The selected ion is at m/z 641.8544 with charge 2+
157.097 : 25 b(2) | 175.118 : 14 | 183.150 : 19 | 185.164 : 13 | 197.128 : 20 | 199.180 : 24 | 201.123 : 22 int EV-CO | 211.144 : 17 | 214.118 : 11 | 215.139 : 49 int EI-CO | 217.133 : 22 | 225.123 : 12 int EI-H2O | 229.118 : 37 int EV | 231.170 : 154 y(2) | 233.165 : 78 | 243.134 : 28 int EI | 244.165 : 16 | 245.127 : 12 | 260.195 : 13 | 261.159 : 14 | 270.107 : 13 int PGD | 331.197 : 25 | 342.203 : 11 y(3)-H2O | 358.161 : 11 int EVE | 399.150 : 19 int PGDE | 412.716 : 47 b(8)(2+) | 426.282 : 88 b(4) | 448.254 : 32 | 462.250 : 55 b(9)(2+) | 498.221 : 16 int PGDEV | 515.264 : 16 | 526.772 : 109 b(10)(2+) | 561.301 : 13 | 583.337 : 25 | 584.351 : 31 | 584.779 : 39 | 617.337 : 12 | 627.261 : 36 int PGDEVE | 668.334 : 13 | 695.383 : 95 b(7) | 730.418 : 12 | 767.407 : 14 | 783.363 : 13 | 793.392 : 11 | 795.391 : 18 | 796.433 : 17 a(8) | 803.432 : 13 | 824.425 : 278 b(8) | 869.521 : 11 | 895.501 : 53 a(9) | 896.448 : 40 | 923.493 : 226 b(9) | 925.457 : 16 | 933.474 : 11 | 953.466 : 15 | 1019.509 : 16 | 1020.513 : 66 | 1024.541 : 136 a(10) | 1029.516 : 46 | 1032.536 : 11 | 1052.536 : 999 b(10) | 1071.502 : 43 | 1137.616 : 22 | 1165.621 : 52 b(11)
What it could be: {"GVLRPGDEVEIV": "99%"}
PTMs: none
Formula: C56H95N15O19
Mass error: +1.1 ppm
Share of listed intensity explained: 75%
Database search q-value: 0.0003
Protein: Elongation factor Tu (tufA, O66429)
Protein positions: 244-255
Organism: Aquifex aeolicus
Precursor neutral mass: 1281.694 Da
Termini: one end was not made by the enzyme
Order not shown by the fragments: G1-V2, L3-R4, P5-D7

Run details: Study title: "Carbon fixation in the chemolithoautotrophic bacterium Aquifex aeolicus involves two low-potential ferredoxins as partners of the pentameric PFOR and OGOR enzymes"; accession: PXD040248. Material from Aquifex aeolicus was analysed. Conditions of this sample: strain: VF5; material: cells; medium: SME mineral medium with thiosulfate under H2/CO2; time: late exponential phase; extract: total protein extract (5% SDS), S-Trap digestion. Digestion protease: trypsin. The spectra come from Q Exactive, and fragmentation was by HCD.